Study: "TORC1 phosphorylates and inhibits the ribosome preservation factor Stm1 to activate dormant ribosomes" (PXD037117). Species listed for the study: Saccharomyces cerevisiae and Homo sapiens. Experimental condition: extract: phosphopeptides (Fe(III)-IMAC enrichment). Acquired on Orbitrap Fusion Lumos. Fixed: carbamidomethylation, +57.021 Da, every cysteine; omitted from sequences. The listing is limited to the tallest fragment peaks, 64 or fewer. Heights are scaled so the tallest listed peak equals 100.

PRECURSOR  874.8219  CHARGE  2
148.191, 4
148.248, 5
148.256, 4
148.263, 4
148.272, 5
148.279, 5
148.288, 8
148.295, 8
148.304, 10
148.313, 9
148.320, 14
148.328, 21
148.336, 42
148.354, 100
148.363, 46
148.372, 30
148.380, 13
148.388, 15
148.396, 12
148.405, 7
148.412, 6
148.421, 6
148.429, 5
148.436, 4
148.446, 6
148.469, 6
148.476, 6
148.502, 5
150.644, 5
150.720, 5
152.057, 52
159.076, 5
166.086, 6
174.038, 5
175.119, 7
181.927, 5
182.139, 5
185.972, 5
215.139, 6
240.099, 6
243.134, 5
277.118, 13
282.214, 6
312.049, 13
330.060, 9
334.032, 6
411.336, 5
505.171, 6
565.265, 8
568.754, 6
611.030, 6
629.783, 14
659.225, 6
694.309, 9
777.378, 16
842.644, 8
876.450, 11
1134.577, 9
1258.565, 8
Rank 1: unidentified